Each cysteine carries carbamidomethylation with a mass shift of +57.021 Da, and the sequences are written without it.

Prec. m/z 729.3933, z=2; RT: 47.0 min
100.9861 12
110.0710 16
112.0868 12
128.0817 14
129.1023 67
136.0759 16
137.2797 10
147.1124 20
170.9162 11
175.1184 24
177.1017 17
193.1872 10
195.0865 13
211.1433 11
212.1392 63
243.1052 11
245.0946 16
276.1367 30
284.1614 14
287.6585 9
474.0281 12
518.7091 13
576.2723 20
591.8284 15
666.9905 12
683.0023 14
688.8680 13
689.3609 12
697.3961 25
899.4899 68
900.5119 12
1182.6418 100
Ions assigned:
147.11  y1
576.27  y6
689.36  y7
899.49  y9
1182.64  y12
591.83  y12++
276.14  b2
129.10  y1-H2O
212.14  b2-CH4SO
697.40  precursor-CH4SO++
284.16  int(PSV)
Candidate: KM[Oxidation]PSVPIIGSGNNK
Certainty: high
PTMs: oxidation on M2 | Chemical formula: C62H108N18O20S | Monoisotopic mass: 1456.7708 Da | Precursor error: +0.9 ppm | Bonds covered: 5 of 13 | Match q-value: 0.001 | Source protein: NAD-dependent epimerase/dehydratase domain-containing protein (AXG93_392s1180, A0A176WRN6) | Position in protein: 231-244 | Residues the ladder does not order: K1-M2, P3-V5, P6-I7, G9-N13

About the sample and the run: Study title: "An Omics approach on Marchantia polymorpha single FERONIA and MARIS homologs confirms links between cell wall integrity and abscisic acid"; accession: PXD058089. Taxon: Marchantia polymorpha. Sample details: run type: fraction series; material: thallus with rhizoids; pooled conditions: Tak-1, Tak-2, Mpfer-1, Mpmri-1; extract: strong cation exchange fractionation; fraction: SCX fraction 8. Cleaved with trypsin. Peptides were fragmented with HCD and the spectra were recorded on Q Exactive Plus.